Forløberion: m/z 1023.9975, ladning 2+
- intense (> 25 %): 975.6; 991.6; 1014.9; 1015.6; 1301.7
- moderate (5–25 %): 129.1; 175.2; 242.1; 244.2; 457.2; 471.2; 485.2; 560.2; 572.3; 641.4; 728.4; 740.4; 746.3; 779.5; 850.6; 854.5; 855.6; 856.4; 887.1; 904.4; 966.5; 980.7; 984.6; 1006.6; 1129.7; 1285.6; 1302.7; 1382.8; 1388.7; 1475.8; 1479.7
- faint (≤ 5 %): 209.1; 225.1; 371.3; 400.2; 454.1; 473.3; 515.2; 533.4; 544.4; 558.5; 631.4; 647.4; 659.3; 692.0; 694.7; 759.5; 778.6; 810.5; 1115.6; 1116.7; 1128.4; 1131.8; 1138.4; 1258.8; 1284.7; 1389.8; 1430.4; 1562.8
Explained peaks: y13 at 1301.7; y10 at 991.6; parent-18^2 at 1014.9; y17^2 at 850.6; b4 at 485.2; b7 at 746.3; y13 M+1 at 1302.7; b5 at 572.3; y14 at 1388.7; y1 at 175.2; b7-18 at 728.4; y9 at 904.4; a4 at 457.2; b6-18 at 641.4; y15 at 1475.8; y5 at 560.2; b14-18 at 1382.8; y6 at 647.4; y14 M+1 at 1389.8; b6 at 659.3; a6 at 631.4; a11 at 1115.6; y13-17 at 1284.7; y4 at 473.3; y16 at 1562.8
Candidate peptides:
#1 FAEHSSSPNVSGSLSSGLQR	0.99
Mods: none | Theoretical neutral mass: 2045.9766 Da | Mass error: +1.9 ppm | Intensity explained: 43% | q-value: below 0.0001 | Source protein: RAS protein activator like 2 (Rasal2, E9PW37) | Protein positions: 776-795 | Taxon: Mus musculus | Measured neutral mass: 2045.980 Da

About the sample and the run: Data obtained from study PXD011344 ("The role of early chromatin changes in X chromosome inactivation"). Sample source (organism): Mus musculus. Sample conditions: strain: TX1072 female embryonic stem cell line or derived clone; material: embryonic stem cell nuclear extract; extract: anti-FLAG immunoprecipitation, on-bead digest. Digest: trypsin. Mass spectrometer: Orbitrap Fusion. Fragmentation method: HCD. Fragment tolerance: 0.5 m/z.